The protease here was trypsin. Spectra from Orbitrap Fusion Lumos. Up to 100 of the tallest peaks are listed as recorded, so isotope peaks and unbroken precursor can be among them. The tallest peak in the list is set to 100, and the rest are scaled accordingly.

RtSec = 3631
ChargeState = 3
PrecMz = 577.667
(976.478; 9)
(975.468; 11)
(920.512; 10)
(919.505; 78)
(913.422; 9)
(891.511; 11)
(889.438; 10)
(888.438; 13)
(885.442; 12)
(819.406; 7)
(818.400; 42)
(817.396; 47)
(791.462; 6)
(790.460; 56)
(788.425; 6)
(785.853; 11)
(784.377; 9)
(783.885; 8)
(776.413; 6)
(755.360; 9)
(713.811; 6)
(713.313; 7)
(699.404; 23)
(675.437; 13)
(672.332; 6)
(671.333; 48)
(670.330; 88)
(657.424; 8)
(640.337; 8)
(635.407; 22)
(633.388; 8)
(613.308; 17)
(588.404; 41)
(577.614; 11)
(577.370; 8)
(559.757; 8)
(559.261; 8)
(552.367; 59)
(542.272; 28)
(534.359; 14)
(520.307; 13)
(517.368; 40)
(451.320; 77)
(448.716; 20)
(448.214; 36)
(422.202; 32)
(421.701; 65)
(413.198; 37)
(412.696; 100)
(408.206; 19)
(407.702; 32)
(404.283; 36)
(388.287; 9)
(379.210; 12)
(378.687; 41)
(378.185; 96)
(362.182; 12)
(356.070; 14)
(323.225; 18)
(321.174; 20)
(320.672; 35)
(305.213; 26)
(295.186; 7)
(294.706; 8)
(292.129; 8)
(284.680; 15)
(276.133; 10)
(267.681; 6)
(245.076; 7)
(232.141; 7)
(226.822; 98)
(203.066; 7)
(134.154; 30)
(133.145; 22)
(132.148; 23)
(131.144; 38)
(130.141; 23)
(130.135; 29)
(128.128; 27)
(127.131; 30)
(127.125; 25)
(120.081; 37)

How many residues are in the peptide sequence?
Residue count: 10.

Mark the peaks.
451.320 is y1 +K[TMTpro], 552.367 is y2 +T, 699.404 is y3 +M[Oxidation], 404.283 is b1 +[TMTpro]-V, 517.368 is b2 +I, 588.404 is b3 +A, 675.437 is b4 +S, 790.460 is b5 +D, 919.505 is b6 +E, 534.359 is y2-H2O, 267.681 is y2-H2O²⁺, 635.407 is y3-CH4SO, 657.424 is b4-H2O, 891.511 is a6, 305.213 is cleaved tag, 127.125 is reporter, 127.131 is reporter, 128.128 is reporter, 130.135 is reporter, 130.141 is reporter, 131.144 is reporter, 132.148 is reporter, 133.145 is reporter, 134.154 is reporter, 791.462 is b5 isotope, 920.512 is b6 isotope

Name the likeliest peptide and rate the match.
[TMTpro]-VIASDELM[Oxidation]TK[TMTpro] [99%]

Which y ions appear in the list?
y1, y2 and y3.

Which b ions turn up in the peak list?
b1, b2, b3, b4, b5 and b6.

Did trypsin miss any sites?
No site was missed.